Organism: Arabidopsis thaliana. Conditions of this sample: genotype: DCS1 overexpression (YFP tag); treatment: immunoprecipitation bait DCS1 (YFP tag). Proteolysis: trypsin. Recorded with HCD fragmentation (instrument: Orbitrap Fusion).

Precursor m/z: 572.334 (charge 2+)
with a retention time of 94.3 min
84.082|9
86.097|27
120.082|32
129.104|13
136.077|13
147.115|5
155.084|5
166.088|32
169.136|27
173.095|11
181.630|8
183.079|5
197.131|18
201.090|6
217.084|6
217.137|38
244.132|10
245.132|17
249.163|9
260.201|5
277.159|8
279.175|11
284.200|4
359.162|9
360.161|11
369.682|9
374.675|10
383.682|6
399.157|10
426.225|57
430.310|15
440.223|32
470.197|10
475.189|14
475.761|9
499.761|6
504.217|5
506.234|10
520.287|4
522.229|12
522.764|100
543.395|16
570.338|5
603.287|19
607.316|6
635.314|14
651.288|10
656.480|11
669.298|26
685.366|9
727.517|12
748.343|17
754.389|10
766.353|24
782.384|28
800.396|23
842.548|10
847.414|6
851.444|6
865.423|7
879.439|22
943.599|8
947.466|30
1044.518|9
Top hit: EATDALIGLIK, probability 99%
Molecular formula: C51H90N12O17; Monoisotopic mass: 1142.6547 Da; Matched intensity: 18%; Backbone bonds with an ion: 8 of 10; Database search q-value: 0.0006; Precursor neutral mass: 1142.653 Da; Termini: one end was not made by the enzyme; Order not shown by the fragments: E1-A2, G8-L9
Explained peaks: y1 at 147.12; y2 at 260.20; y4 at 430.31; y5 at 543.40; y6 at 656.48; y7 at 727.52; y8 at 842.55; y9 at 943.60; b2 at 201.09; y1-H2O at 129.10; b2-H2O at 183.08; b4-H2O at 399.16; b5-H2O at 470.20; a2 at 173.10; imm(K-NH3) at 84.08; imm(L/I) at 86.10